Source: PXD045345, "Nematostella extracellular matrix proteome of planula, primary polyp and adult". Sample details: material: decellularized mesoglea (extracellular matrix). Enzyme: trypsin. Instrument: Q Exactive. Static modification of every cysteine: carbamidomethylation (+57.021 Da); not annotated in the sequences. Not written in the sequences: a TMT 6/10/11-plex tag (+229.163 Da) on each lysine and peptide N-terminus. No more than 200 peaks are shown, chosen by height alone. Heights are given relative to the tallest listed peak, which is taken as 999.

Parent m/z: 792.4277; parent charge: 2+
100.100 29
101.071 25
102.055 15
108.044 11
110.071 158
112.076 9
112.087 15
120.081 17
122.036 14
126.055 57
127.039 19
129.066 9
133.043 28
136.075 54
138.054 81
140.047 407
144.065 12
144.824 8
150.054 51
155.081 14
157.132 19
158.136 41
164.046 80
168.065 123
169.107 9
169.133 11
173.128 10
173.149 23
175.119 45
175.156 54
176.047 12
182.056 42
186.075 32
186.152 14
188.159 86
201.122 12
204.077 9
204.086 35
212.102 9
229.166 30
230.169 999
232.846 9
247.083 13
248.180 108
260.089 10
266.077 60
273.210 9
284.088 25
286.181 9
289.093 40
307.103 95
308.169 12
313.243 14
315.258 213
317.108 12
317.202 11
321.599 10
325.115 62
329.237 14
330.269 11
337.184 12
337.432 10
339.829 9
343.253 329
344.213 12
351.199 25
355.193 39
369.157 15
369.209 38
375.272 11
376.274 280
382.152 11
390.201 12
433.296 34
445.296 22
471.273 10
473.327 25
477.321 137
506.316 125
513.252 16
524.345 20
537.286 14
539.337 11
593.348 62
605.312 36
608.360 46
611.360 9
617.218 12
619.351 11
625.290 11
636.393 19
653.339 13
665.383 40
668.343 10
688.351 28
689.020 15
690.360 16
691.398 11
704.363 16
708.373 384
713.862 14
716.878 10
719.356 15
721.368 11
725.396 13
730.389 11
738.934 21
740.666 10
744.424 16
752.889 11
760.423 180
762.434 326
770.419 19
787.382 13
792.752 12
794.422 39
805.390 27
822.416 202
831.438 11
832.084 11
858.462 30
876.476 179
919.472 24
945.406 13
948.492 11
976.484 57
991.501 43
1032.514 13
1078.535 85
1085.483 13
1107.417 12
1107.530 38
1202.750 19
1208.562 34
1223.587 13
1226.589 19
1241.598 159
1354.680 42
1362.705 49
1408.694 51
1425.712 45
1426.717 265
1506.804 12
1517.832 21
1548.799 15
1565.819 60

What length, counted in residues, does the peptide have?
10 residues in total.

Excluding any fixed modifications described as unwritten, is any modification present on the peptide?
Negative.

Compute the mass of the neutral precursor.
It comes to 1582.841 Da, via (m/z − 1.00728) × 2.

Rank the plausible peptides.
IYSDNPGMTK [0.99]

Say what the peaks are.
376.274 is y1; 477.321 is y2; 608.360 is y3; 665.383 is y4; 762.434 is y5; 876.476 is y6; 991.501 is y7; 1078.535 is y8; 1241.598 is y9; 343.253 is b1; 506.316 is b2; 593.348 is b3; 708.373 is b4; 822.416 is b5; 919.472 is b6; 976.484 is b7; 1107.530 is b8; 744.424 is y5-H2O; 858.462 is y6-H2O; 1223.587 is y9-H2O; 690.360 is b4-H2O; 805.390 is b5-NH3; 315.258 is a1; 794.422 is a5; 948.492 is a7; 155.081 is int PG; 212.102 is int NP; 317.108 is int SDN; 136.075 is Y immonium; 230.169 is whole tag

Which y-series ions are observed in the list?
y1, y2, y3, y4, y5, y6, y7, y8 and y9.